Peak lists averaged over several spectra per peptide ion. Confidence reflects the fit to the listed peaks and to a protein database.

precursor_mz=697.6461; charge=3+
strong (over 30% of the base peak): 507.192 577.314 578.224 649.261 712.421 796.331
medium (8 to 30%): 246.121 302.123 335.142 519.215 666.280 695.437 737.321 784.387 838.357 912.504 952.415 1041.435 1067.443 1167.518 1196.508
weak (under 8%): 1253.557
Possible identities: {"AQFGDFATSVDGVFAAGDC(cam)R": "near certain"}
Formula: C90H131N25O31S
Calculated monoisotopic mass: 2089.9164 Da
Matched intensity: 75%
Residues the ladder does not order: A1-D5, S9-V10, G17-D18, C19-R20
Peak labels:
| m/z | ion |
|---|---|
| 796.331 | y7 |
| 649.261 | y6 |
| 578.224 | y5 |
| 507.192 | y4 |
| 335.142 | y2 |
| 519.215 | b5 |
| 1067.443 | y10 |
| 838.357 | b8 |
| 737.321 | b7 |
| 952.415 | y9 |
| 666.280 | b6 |
| 1196.508 | b12 |
| 1253.557 | y12 |

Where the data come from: The specimen is from Zea mays. Fragment ions were generated by CID.